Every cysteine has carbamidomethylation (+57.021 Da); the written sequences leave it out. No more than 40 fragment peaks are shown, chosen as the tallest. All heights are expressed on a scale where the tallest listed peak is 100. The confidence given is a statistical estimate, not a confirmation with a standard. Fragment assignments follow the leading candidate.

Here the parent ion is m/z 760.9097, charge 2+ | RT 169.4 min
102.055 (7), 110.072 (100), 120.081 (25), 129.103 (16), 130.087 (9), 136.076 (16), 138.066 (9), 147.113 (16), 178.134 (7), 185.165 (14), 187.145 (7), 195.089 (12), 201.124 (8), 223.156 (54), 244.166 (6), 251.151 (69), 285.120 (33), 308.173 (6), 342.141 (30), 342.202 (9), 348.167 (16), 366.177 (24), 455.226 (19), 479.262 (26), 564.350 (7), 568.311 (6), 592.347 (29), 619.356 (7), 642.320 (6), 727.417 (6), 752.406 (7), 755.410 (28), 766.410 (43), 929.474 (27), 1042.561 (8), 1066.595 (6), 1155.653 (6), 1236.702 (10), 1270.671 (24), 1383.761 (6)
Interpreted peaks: 110.072 Imm-H, 251.151 b2, 223.156 a2, 766.410 y7, 285.120 y2, 342.141 y3, 592.347 b5, 755.410 b6, 929.474 y8, 479.262 b4, 1270.671 y11, 366.177 b3, 455.226 y4, 136.076 Imm-Y, 348.167 b3-H2O, 195.089 internal GH, 1236.702 b11, 342.202 internal LDL, 1042.561 y9, 102.055 Imm-E, 564.350 a5, 619.356 internal PTILGH, 1155.653 y10, 1383.761 y12, 308.173 internal LGH, 727.417 a6, 568.311 y5, 1066.595 b9
Rank 1: HLDLLYPTILGHE - almost certain
PTMs: none
Calculated monoisotopic mass: 1519.8035 Da
Precursor mass error: +0.9 ppm
Share of listed intensity explained: 83%
Bonds covered: 10 of 12
Source protein: Alcohol dehydrogenase 6 (ADH6, P28332)
Position in protein: 58-70
Stretches of unproven order: P7-T8, H12-E13

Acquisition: The sample material stems from Homo sapiens. The sample: method: Q Exactive, LC-MS/MS. Fragmentation technique: HCD.